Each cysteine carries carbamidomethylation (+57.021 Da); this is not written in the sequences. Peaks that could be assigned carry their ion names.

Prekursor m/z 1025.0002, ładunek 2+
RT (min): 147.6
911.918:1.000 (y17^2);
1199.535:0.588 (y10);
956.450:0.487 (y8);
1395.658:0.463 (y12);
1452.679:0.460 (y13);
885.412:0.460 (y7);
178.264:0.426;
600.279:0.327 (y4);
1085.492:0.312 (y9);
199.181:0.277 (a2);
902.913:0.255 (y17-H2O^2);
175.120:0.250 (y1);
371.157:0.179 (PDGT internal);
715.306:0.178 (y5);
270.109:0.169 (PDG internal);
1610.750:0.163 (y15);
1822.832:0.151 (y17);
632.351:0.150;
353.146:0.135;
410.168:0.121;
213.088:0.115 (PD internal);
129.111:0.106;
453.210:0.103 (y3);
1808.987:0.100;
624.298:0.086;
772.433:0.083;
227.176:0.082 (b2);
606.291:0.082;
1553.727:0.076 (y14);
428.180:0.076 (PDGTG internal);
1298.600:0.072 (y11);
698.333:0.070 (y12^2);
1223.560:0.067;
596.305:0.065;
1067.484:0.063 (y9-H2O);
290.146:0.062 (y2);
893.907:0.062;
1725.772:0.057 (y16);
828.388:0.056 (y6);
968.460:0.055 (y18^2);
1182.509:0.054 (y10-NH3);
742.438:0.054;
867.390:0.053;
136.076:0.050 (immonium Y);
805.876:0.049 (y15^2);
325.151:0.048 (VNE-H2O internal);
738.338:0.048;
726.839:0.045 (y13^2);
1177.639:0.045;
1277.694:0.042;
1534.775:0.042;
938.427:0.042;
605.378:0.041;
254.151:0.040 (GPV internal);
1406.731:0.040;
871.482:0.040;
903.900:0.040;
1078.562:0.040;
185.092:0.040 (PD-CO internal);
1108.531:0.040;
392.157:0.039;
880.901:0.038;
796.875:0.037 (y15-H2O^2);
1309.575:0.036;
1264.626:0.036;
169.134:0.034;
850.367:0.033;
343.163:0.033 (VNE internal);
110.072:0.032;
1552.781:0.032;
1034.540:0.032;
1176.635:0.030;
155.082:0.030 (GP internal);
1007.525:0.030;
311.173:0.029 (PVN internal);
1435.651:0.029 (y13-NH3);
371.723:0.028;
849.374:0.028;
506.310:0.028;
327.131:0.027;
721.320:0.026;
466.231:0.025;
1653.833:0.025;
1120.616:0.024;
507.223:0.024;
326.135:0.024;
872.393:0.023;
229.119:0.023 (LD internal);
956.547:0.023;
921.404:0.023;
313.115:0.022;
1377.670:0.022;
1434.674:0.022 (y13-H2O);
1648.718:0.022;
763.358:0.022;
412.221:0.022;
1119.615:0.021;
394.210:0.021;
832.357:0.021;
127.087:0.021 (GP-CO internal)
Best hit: IIPDGTGPVNEAGLDFYDR
Confidence in the match: 0.99
Modified residues: none
Elemental formula: C91H137N23O31
Error: +0.4 ppm
Matched intensity: 71%
Cleavages seen: 18 of 18
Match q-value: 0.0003
Source protein: Beta-glucosidase (bglSch, Q2K441)
Species: Rhizobium etli
Order not fixed by the main ion series: none
Likely interfering peptide: ATVELGAETGYALPQLATSR (2+, m/z 1024.54): y7 = 772.433 | y10 = 1119.615 | y11 = 1176.635 | y12 = 1277.694 | y13 = 1406.731

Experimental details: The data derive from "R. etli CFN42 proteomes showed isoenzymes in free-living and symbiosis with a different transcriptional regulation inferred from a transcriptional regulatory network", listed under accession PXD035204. organism=Rhizobium etli CFN 42. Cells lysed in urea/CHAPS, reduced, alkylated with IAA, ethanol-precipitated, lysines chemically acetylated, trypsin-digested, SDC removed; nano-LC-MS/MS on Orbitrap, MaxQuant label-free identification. The sample: strain: CFN42; material: free-living cells; setting: free-living culture; time: 6 h growth; medium: minimal medium with ammonium chloride and succinate. Proteins were cut into peptides with trypsin. Spectra from LTQ, fragmentation method HCD.